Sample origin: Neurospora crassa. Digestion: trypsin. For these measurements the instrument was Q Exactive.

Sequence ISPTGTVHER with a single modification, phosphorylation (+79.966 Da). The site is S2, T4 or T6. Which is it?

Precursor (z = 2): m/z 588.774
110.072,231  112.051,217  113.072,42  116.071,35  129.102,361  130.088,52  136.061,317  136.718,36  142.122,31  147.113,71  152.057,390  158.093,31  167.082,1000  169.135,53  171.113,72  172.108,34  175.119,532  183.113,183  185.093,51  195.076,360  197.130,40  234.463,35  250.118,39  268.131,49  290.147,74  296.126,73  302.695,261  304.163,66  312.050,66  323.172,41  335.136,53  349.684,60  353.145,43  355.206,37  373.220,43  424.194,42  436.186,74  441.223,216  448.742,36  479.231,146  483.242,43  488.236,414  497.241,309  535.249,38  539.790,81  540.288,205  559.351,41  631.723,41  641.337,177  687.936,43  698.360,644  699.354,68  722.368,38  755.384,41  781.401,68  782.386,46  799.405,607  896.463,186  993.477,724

The evidence from y7 at 799.405 and y8 at 896.463 fits S2 and not T4. y6 at 698.360, y7 at 799.405 and y8 at 896.463 will fit S2 but will not fit T6. So it is S2: IS(+79.97)PTGTVHER.

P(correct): 99%
Explained peaks:
110.072: immonium H
158.093: y1-NH3
175.119: y1
183.113: b2-H3PO4
304.163: y2
349.684: y6^2
424.194: y3-NH3
441.223: y3
483.242: y9-H3PO4^2
539.790: parent-H3PO4^2
540.288: y4
641.337: y5
698.360: y6
781.401: y7-H2O
782.386: y7-NH3
799.405: y7
896.463: y8